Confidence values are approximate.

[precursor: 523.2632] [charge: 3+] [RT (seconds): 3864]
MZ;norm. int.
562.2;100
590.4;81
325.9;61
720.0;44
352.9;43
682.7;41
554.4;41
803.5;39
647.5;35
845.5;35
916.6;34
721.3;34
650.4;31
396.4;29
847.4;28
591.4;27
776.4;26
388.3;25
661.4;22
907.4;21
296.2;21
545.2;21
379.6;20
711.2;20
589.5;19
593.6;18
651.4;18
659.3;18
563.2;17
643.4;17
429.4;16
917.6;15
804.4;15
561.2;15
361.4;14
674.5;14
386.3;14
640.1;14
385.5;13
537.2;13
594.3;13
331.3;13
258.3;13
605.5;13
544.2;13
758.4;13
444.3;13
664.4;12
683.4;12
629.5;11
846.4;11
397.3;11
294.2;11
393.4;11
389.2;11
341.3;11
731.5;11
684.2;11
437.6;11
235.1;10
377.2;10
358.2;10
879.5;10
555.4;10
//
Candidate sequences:
* KYAQVMADVTGEQK - high
Modified residues: none
Formula: C67H110N18O23S
Monoisotopic mass: 1566.7712 Da
Mass error: -2.2 ppm
Bonds covered: 7 of 13
Peak assignments: 331.3 = y6++; 361.4 = b6++; 544.2 = y5-H2O; 545.2 = y5-NH3 or b10-H2O++; 554.4 = b10++; 562.2 = y5; 563.2 = y5 isotope; 590.4 = b5; 591.4 = b5 isotope; 647.5 = b12++; 661.4 = y6; 721.3 = b6; 776.4 = y7; 847.4 = y8; 907.4 = b8

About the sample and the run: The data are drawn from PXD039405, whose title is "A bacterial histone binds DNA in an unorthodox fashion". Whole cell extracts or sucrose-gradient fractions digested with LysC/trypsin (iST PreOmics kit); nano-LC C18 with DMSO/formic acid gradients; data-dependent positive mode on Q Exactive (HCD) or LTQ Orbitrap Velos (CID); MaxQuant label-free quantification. Proteins were digested with trypsin. Fragmentation | CID. The fragment scans are low resolution (about ±0.5 m/z).